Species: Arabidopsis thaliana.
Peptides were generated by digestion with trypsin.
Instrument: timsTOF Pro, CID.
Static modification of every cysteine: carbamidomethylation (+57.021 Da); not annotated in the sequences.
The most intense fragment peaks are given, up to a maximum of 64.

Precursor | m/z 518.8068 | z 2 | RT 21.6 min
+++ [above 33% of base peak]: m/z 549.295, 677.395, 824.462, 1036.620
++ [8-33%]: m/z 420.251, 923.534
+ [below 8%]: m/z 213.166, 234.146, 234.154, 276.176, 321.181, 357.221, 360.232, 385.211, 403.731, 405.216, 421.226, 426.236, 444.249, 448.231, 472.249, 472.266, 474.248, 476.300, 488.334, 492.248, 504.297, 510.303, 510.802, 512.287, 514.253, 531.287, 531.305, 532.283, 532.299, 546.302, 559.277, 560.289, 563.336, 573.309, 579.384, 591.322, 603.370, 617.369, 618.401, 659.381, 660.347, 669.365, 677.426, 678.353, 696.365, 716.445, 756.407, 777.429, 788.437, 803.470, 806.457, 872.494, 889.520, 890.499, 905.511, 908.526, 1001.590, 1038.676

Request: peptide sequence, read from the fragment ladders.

The precursor's neutral mass is 1035.599 Da, given m/z 518.8068 and charge 2+.

Reading the y ions from the C-terminus, with water plus a proton (19.018) as the start:
y2 234.146: +215.128 = a gap consistent with K + S
y3 321.181: +87.035 = S
y4 420.251: +99.070 = V
y5 549.295: +129.044 = E
y6 677.395: +128.100 = K
y7 824.462: +147.067 = F
y8 923.534: +99.072 = V
From the last y ion to the intact peptide (MH+): 113.07 = L/I

b ions in order from the N-terminus, measured from a proton (1.007):
b2 213.166: +212.159 = a gap consistent with L/I + V
b3 360.232: +147.066 = F
b4 488.334: +128.102 = K
b5 617.369: +129.035 = E
b6 716.445: +99.076 = V
b7 803.470: +87.025 = S
b8 890.499: +87.029 = S
(MH+ - H2O) less the final b ion: 128.10 = K

The peptide assignment is LVFKEVSSK, for which the calculated mass is 1035.596 Da. The steps do not tell L from I, so the letters chosen there are not shown by the ladders.

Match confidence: confident
Interpreted peaks:
213.17,b2
234.15,y2
276.18,FK internal
321.18,y3
360.23,b3
403.73,y7-H2O(2+)
405.22,FKE internal
420.25,y4
444.25,KEVS internal
488.33,b4
510.30,parent-NH3(2+)
531.29,y5-H2O
549.30,y5
617.37,b5
659.38,y6-H2O
677.40,y6
716.45,b6
803.47,b7
806.46,y7-H2O
824.46,y7
872.49,b8-H2O
890.50,b8
905.51,y8-H2O
923.53,y8
1036.62,parent